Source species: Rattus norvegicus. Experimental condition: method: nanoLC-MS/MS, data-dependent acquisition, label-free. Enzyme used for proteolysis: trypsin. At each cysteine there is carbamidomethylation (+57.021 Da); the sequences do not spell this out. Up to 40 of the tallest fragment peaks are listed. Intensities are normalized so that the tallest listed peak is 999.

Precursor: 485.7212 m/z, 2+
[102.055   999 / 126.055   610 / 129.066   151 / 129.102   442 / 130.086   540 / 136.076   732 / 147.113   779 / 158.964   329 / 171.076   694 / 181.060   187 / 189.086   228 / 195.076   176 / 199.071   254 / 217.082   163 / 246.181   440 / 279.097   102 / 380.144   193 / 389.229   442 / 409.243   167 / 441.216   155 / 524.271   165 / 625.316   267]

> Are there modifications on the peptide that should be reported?
No.

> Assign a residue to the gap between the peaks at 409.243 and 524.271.
The difference is 115.028, which corresponds to aspartate (D), residue mass 115.027.

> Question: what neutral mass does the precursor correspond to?
The calculation (m/z − 1.00728) × 2 returns 969.428 Da.

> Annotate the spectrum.
y1 +K at 147.113 | y2 +V at 246.181 | y3 +Y at 409.243 | y4 +D at 524.271 | y5 +T at 625.316 | b2 +ES at 217.082 | y1-H2O at 129.102 | y1-NH3 at 130.086 | b2-H2O at 199.071 | a1 at 102.055 | a2 at 189.086 | int(DY) at 279.097 | int(TDY) at 380.144 | imm. Y at 136.076

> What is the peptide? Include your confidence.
{"ESETDYVK": "almost certain"}

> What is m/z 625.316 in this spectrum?
m/z: 625.316 | Ion: y5 | Description: the last 5 residues (TDYVK), charge 1+